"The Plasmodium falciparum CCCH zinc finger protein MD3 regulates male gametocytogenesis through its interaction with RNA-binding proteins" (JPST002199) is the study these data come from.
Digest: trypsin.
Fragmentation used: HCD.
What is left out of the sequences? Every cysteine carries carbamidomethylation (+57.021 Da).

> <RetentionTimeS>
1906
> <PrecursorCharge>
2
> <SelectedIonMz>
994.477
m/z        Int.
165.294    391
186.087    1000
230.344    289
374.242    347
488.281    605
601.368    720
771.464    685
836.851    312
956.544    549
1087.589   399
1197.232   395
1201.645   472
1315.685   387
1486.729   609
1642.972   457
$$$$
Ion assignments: 186.087: b2; 374.242: y3; 488.281: y4; 601.368: y5; 771.464: y7; 956.544: y9; 1087.589: y10; 1201.645: y11; 1315.685: y12; 1486.729: y14
Candidates:
1) ANANMGNNNMNAGILNNIK (0.99)
PTMs: none
Molecular formula: C79H134N28O28S2
Backbone bonds with an ion: 10 of 18
Observed mass: 1986.939 Da
Residues whose order the peaks leave open: A1-N2, A3-M5, G6-N7, N11-A12, G13-I14, N17-K19